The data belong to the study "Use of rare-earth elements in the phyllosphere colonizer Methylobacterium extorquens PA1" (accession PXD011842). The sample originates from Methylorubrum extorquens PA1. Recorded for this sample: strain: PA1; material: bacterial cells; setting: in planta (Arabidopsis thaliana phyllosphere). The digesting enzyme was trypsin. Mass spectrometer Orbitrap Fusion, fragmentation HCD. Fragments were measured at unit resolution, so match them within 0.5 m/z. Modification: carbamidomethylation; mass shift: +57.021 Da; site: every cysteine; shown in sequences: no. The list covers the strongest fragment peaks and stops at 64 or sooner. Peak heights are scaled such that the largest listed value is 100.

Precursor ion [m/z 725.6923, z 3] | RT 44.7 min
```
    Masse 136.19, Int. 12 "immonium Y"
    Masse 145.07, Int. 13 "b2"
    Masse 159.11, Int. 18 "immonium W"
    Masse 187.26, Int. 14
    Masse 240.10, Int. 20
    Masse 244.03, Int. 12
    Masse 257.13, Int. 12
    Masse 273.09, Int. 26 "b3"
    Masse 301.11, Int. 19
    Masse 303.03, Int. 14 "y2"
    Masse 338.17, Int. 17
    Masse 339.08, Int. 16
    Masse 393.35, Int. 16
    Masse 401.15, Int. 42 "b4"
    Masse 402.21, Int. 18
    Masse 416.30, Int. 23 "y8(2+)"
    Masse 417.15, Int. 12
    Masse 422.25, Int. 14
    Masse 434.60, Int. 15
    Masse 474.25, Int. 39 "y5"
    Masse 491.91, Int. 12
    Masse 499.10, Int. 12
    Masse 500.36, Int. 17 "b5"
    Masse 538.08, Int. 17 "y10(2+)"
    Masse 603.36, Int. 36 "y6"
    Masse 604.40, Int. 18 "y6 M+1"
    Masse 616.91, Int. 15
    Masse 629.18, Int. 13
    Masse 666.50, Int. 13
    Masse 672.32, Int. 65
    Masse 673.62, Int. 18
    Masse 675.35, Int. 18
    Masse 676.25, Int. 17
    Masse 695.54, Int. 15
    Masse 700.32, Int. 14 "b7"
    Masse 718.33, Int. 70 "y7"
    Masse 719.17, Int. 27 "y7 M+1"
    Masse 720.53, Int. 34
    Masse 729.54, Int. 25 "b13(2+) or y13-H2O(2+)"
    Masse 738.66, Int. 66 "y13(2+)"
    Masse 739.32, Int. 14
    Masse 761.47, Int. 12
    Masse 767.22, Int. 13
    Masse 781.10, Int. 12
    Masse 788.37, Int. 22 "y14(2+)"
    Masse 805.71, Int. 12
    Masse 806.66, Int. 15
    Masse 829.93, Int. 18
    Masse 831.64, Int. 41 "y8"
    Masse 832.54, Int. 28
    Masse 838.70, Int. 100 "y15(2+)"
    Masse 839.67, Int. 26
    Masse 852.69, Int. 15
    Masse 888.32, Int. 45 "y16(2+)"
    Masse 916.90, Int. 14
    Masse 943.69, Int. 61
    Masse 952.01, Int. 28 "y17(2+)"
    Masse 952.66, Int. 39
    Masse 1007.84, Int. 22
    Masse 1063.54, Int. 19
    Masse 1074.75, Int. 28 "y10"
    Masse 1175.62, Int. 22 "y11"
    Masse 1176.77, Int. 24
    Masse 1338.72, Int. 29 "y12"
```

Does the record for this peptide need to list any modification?
None to report.

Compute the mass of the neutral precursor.
Mass (neutral) 2174.055 Da, computed as (m/z − 1.00728) × 3.

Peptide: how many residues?
Peptide length = 20 residues.

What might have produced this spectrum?
* SGQQVTVHYTGWLDEGGGKR 99%

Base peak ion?
m/z 838.70 corresponds to y15(2+), i.e. the last 15 residues (TVHYTGWLDEGGGKR), charge 2+.